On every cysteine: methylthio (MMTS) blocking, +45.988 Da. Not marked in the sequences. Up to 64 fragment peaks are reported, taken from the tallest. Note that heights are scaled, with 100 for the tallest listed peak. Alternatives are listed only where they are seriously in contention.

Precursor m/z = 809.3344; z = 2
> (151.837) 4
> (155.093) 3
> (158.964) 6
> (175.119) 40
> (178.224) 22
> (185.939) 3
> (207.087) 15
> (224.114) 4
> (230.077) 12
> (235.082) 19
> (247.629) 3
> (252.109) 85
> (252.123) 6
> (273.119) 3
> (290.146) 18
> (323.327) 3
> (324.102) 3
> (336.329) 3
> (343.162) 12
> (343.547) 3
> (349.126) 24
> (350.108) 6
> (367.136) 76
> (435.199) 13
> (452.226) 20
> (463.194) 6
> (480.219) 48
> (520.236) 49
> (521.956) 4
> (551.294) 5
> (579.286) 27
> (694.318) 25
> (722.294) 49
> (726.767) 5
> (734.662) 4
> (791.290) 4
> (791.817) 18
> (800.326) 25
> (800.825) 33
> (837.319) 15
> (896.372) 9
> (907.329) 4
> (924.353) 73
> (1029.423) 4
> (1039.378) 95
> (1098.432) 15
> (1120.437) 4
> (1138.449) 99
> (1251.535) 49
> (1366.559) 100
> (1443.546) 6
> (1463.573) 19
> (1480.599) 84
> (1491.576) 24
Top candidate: HNDIVDSDSDTEDR
Confidence: 99%
Mods: none | Monoisotopic mass: 1616.6550 Da | Mass error: -0.5 ppm | Matched intensity: 89% | Bond coverage: 11 of 13 | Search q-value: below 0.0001 | Residues whose order the peaks leave open: S9-D10, T11-E12
Fragment annotation: 175.119 is y1+ | 224.114 is a2+ | 230.077 is internal-ND | 235.082 is b2-NH3+ | 252.109 is b2+ | 273.119 is y2-NH3+ | 290.146 is y2+ | 343.162 is internal-NDI | 349.126 is b3-H2O+ | 350.108 is b3-NH3+ | 367.136 is b3+ | 452.226 is a4+ | 463.194 is b4-NH3+ | 480.219 is b4+ | 520.236 is y4+ | 551.294 is a5+ | 579.286 is b5+ | 694.318 is b6+ | 722.294 is y6+ | 800.326 is precursor-H2O++ | 800.825 is precursor-NH3++ | 837.319 is y7+ | 896.372 is b8+ | 907.329 is y8-NH3+ | 924.353 is y8+ | 1039.378 is y9+ | 1098.432 is b10+ | 1120.437 is y10-H2O+ | 1138.449 is y10+ | 1251.535 is y11+ | 1366.559 is y12+ | 1443.546 is b13+ | 1463.573 is y13-NH3+ | 1480.599 is y13+

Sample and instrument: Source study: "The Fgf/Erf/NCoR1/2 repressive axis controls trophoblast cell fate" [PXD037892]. Material from Mus musculus was analysed. Experimental condition: strain: TSGFP trophoblast stem cell line; material: trophoblast stem cells; genotype: Tbl1x-3xFlag overexpression; treatment: PD0325901; dose: 3 µM; extract: anti-FLAG co-immunoprecipitation of nuclear extract, on-bead digest; method: Orbitrap Fusion Lumos. Protease: trypsin. The peptide ions were fragmented by HCD.